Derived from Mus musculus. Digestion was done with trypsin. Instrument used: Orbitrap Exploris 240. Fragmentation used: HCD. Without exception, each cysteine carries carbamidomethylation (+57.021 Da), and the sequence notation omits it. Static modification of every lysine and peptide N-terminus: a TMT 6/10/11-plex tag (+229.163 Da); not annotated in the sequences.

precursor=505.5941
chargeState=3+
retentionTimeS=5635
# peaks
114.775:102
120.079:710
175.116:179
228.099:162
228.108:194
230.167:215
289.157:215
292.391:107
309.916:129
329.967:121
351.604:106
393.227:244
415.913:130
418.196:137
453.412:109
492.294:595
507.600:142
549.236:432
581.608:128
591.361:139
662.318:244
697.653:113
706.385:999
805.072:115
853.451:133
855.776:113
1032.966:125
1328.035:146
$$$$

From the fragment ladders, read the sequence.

The precursor's neutral mass is 1513.760 Da, given m/z 505.5941 and charge 3+.

The y-ion series, read from the C-terminus, with a start of 19.018 (water plus a proton):
y1 175.116: +156.098 = R
y2 289.157: +114.041 = N
y3 418.196: +129.039 = E
y4 549.236: +131.040 = M
y5 662.318: +113.082 = L/I
From the last y ion up to MH+: 852.45 = residues left unassigned

b ions: N-terminus first, starting mass one proton (1.007):
b1 393.227: +392.220 = Y with the terminal +229.16
b2 492.294: +99.067 = V
b3 591.361: +99.067 = V
b4 706.385: +115.024 = D
b5 853.451: +147.066 = F

The sequence assigned to this spectrum is YVVDFLMENR, and its computed mass is 1513.780 Da. Caveat: nothing in these steps tells L from I.

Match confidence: firm, 99%
What each peak is: y1 175.12; y2 289.16; y3 418.20; y4 549.24; y5 662.32; b1 393.23; b2 492.29; b3 591.36; b4 706.39; b5 853.45; F immonium 120.08; cleaved tag 230.17